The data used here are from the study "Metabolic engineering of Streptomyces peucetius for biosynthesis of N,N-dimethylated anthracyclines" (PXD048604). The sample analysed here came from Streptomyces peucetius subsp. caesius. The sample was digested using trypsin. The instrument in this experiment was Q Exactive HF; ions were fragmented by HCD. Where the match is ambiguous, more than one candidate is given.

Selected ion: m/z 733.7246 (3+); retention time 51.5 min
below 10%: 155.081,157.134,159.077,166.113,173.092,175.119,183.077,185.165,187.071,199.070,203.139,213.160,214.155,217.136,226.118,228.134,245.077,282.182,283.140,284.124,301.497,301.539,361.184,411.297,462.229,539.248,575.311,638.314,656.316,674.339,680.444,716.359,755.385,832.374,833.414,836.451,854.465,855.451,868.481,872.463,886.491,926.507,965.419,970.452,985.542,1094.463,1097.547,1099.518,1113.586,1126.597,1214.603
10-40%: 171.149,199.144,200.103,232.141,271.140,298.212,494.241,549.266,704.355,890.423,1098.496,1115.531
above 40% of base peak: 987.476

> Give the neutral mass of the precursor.
Neutral mass = 3 × (m/z − 1.00728) = 2198.152 Da.

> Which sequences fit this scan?
- VVVLSTGSELVQPGEELTEGR: high

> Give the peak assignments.
155.081 int PG | 159.077 int TG | 171.149 a2 | 175.119 y1 | 185.165 int VL-CO | 187.071 int GE | 199.144 b2 | 213.160 int VL | 226.118 int QP | 228.134 int VQ | 232.141 y2 | 283.140 int QPG | 284.124 int PGE | 298.212 b3 | 361.184 y3 | 411.297 b4 | 462.229 y4 | 494.241 y9(2+) | 549.266 y10-H2O(2+) | 575.311 y5 | 704.355 y6 | 854.465 b9-H2O | 872.463 b9 | 890.423 y8 | 970.452 y9-NH3 | 985.542 b10 | 987.476 y9 | 1098.496 y10-NH3 | 1115.531 y10 | 1214.603 y11

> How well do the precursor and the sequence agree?
The error is +4.1 ppm, given a calculated m/z of 733.7216.